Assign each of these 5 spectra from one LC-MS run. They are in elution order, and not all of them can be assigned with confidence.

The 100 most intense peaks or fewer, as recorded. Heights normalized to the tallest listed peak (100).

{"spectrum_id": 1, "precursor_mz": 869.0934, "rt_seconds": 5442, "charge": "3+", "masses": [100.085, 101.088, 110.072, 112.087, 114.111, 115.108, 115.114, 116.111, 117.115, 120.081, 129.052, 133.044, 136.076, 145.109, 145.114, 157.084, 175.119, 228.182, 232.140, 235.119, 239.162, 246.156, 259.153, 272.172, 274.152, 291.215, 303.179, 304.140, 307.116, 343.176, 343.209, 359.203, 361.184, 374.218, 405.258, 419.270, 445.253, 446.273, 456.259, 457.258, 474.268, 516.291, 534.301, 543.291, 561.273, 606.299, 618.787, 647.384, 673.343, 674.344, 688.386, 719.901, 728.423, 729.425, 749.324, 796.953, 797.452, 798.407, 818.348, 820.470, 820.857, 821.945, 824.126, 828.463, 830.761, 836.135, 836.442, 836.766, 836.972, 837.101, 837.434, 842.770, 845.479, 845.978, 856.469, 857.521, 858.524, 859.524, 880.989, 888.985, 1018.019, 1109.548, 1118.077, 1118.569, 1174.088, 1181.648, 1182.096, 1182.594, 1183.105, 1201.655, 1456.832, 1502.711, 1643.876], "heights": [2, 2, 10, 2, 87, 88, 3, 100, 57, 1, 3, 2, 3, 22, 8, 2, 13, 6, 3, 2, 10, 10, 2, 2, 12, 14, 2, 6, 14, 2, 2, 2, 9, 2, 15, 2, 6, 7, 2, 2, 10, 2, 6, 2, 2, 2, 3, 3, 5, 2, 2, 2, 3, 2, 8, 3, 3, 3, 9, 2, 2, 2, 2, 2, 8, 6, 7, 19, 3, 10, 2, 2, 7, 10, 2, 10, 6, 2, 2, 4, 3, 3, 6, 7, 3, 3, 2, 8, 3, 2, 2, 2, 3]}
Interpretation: [+144.1021]-ESLC[+57.0215]DS[+79.9663]PHQNLSRPLLENK[+144.1021] [very high]
Explained peaks: H immonium (110.072), R-NH3 immonium (112.087), reporter (114.111), reporter (115.108), reporter (115.114), reporter (116.111), reporter (117.115), C(cam) immonium (133.044), intact tag (145.109), a1 (246.156), b1 (274.152), y1 (291.215), b2-H2O (343.176), b2 (361.184), y2 (405.258), a3 (446.273), b3-H2O (456.259), b3 (474.268), y3-H2O (516.291), y3 (534.301), y4 (647.384), y11++ (728.423), b5 (749.324), y12++ (796.953), y12++ iso1 (797.452), b6-H3PO4 (818.348), precursor-H3PO4+++ (836.442), y13-NH3++ (836.972), y13++ (845.479), y13++ iso1 (845.978), y6 (857.521), y6 iso1 (858.524), y6 iso2 (859.524)

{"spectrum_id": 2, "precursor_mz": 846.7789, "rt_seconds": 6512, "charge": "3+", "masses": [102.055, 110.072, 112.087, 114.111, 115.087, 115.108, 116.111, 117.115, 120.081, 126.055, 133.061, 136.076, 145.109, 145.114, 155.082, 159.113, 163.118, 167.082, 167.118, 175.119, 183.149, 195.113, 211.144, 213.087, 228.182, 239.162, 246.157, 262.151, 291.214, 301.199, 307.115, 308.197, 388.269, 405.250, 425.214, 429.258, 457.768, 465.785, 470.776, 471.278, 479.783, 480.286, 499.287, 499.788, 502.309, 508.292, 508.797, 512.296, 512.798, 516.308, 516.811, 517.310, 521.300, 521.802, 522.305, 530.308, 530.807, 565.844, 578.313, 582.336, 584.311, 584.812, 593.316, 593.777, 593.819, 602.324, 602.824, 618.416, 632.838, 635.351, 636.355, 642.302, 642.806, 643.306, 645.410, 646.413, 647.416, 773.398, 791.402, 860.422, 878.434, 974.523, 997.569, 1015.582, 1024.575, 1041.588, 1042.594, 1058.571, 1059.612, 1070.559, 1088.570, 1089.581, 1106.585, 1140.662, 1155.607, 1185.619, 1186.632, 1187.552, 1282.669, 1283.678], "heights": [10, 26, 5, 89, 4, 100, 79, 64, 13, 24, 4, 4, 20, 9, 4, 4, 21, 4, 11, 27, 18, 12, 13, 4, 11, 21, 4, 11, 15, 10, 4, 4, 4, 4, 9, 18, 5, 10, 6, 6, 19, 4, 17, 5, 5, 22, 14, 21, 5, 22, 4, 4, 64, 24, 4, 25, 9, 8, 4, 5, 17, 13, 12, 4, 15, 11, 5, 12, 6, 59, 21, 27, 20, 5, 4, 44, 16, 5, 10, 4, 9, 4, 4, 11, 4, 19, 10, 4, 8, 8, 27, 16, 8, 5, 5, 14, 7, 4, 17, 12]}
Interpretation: [+144.1021]-TQK[+144.1021]PNTTVPPPLSSS[+79.9663]PLYSR [high]; else [+144.1021]-TQK[+144.1021]PNTTVPPPLSS[+79.9663]SPLYSR [very low]
Explained peaks under the best match: R-NH3 immonium (112.087), reporter (114.111), reporter (115.108), reporter (116.111), reporter (117.115), Y immonium (136.076), intact tag (145.109), internal PP-CO (167.118), y1 (175.119), internal PL-CO (183.149), internal PP (195.113), internal PL (211.144), b1 (246.157), y2 (262.151), internal PPL (308.197), internal PPPL (405.250), y3 (425.214), b5++ (429.258), b6-H2O++ (470.776), b6-H2O++ iso1 (471.278), b6++ (479.783), b6++ iso1 (480.286), b7-H2O++ (521.300), b7-H2O++ iso1 (521.802), b7-H2O++ iso2 (522.305), b7++ (530.308), b7++ iso1 (530.807), y11-H3PO4++ (593.316), y10++ (593.777), y11-H3PO4++ iso1 (593.819), a3 (618.416), y5 (635.351), y5 iso1 (636.355), y11++ (642.302), y11++ iso1 (642.806), y11++ iso2 (643.306), b3 (646.413), b3 iso1 (647.416), y7-H3PO4 (791.402), y8-H3PO4 (878.434), b7-H2O (1041.588), b7-H2O iso1 (1042.594), b7 (1059.612), y10-H3PO4 (1088.570), y10-H3PO4 iso1 (1089.581), b8-H2O (1140.662), y11-H3PO4 (1185.619), y11-H3PO4 iso1 (1186.632), y12-H3PO4 (1282.669), y12-H3PO4 iso1 (1283.678)

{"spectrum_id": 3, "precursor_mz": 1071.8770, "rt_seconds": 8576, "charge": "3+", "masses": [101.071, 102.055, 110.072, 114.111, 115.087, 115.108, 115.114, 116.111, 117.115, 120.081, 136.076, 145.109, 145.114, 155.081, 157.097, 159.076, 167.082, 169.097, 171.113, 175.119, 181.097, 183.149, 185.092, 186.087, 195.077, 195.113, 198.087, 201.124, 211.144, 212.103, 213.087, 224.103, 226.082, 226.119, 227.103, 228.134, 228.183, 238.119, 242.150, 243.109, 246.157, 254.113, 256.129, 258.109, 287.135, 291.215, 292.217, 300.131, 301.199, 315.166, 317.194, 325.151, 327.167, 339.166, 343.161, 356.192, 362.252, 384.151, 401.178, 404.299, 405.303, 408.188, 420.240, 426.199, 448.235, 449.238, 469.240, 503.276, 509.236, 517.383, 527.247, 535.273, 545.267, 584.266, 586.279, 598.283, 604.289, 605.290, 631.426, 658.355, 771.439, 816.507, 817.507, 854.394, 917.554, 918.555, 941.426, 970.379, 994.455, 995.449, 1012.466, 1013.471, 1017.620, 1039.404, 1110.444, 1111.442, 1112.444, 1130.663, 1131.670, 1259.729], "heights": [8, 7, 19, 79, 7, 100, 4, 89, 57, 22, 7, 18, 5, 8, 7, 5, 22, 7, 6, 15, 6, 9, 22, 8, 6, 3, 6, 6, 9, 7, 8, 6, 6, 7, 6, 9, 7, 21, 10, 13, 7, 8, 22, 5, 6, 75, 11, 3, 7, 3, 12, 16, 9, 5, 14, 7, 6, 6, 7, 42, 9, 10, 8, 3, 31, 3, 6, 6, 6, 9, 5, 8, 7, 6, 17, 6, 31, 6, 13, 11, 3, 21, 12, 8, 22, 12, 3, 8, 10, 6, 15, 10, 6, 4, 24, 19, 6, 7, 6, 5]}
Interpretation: [+144.1021]-TAMSS[+79.9663]PGNSAPSASTTAVIQNVTGQNIIK[+144.1021] [high]
Explained peaks: Q immonium (101.071), reporter (114.111), reporter (115.108), reporter (115.114), reporter (116.111), reporter (117.115), intact tag (145.109), internal SAP-H2O (238.119), b1 (246.157), internal SAP (256.129), internal TGQ (287.135), y1 (291.215), y1 iso1 (292.217), internal GQN (300.131), internal NVT (315.166), b2 (317.194), internal APSA (327.167), internal SAPS (343.161), internal IQN (356.192), internal TGQN (401.178), y2 (404.299), y2 iso1 (405.303), a3 (420.240), b3 (448.235), b3 iso1 (449.238), y3 (517.383), b5-H3PO4 (604.289), b5-H3PO4 iso1 (605.290), y4 (631.426), y6 (816.507), y6 iso1 (817.507), y7 (917.554), y7 iso1 (918.555), b8 (970.379), b9-H2O (1039.404), b10-H2O (1110.444), b10-H2O iso1 (1111.442), b10-H2O iso2 (1112.444), y9 (1130.663), y9 iso1 (1131.670)

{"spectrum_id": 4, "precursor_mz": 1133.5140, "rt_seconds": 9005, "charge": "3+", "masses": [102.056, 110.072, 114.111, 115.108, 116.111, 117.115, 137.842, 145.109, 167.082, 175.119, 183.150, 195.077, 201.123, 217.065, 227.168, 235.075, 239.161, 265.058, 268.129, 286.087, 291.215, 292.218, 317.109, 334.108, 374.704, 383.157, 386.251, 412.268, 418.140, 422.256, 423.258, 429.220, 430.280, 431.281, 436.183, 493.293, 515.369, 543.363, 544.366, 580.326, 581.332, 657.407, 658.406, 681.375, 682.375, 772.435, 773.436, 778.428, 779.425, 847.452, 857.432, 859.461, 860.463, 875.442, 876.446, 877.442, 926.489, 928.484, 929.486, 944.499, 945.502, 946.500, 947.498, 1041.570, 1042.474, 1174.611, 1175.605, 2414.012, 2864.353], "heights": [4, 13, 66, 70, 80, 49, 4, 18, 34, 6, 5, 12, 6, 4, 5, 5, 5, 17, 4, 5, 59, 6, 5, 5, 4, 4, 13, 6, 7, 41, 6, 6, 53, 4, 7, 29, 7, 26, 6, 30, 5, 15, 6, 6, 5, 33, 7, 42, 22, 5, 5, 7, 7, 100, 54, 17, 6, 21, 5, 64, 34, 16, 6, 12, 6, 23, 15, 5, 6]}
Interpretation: [+144.1021]-LTALNDSSLDLSMDSDNSM[+15.9949]SVPS[+79.9663]PTSAMK[+144.1021] [low]; else [+144.1021]-LTALNDSSLDLSM[+15.9949]DSDNSMSVPS[+79.9663]PTSAMK[+144.1021] [low]
Explained peaks under the best match: reporter (114.111), reporter (115.108), reporter (116.111), reporter (117.115), intact tag (145.109), internal SL (201.123), internal SM[+15.9949]-H2O (217.065), internal SM[+15.9949] (235.075), internal PS[+79.9663] (265.058), y1 (291.215), y1 iso1 (292.218), internal NDS (317.109), internal SMD (334.108), b3-H2O (412.268), y2 (422.256), y2 iso1 (423.258), b3 (430.280), b3 iso1 (431.281), y3 (493.293), a4 (515.369), b4 (543.363), b4 iso1 (544.366), y4 (580.326), y4 iso1 (581.332), b5 (657.407), b5 iso1 (658.406), y5 (681.375), y5 iso1 (682.375), b6 (772.435), b6 iso1 (773.436), y6 (778.428), y6 iso1 (779.425), y7-H3PO4 (847.452), b7 (859.461), b7 iso1 (860.463), b8-H2O (928.484), b8-H2O iso1 (929.486), y8-H3PO4 (944.499), y8-H3PO4 iso1 (945.502), y8-H3PO4 iso2 (946.500), y8-H3PO4 iso3 (947.498), b9-H2O (1041.570), y8 (1042.474), b10 (1174.611), b10 iso1 (1175.605)

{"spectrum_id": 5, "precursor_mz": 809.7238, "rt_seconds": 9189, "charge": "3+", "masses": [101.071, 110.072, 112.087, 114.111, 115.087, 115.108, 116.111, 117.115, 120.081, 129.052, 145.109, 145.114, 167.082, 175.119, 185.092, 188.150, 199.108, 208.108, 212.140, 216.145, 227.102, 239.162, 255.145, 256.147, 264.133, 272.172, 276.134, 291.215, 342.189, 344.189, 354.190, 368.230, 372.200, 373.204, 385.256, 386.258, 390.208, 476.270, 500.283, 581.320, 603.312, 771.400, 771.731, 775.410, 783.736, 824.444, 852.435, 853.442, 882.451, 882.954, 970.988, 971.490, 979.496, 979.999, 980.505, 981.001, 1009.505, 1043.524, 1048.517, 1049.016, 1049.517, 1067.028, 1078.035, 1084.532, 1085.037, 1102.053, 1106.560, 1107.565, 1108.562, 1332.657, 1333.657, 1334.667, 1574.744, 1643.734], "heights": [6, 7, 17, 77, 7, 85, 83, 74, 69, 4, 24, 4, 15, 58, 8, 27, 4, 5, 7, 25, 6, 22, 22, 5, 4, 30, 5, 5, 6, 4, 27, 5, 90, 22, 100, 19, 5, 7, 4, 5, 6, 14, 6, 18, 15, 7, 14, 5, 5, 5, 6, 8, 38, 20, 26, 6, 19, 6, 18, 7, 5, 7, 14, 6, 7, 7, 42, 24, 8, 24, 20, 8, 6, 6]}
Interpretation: [+144.1021]-ASS[+79.9663]PPRQFPEPSFFQDLPR [high]; else [+144.1021]-AS[+79.9663]SPPRQFPEPSFFQDLPR [very low]
Explained peaks under the best match: Q immonium (101.071), R-NH3 immonium (112.087), reporter (114.111), reporter (115.108), reporter (116.111), reporter (117.115), F immonium (120.081), intact tag (145.109), internal PS-H2O (167.082), y1 (175.119), internal PS (185.092), a1 (188.150), internal PE-CO (199.108), b1 (216.145), internal PE (227.102), y2-NH3 (255.145), y2-NH3 iso1 (256.147), y2 (272.172), internal QF (276.134), y3-NH3 (368.230), b3-H3PO4 (372.200), b3-H3PO4 iso1 (373.204), y3 (385.256), y3 iso1 (386.258), y4 (500.283), y6 (775.410), y14++ (882.451), y14++ iso1 (882.954), y16-NH3++ (970.988), y16-NH3++ iso1 (971.490), y16++ (979.496), y16++ iso1 (979.999), y16++ iso2 (980.505), y16++ iso3 (981.001), y8 (1009.505), b18-H3PO4++ (1078.035), y9 (1106.560), y9 iso1 (1107.565), y9 iso2 (1108.562), y11 (1332.657), y11 iso1 (1333.657), y11 iso2 (1334.667)

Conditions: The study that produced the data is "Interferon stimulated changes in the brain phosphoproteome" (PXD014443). The sample was taken from Mus musculus. Conditions of this sample: material: primary astrocytes; extract: singly phosphorylated peptides; fraction: 2. The digestion used trypsin. These spectra were measured on Q Exactive.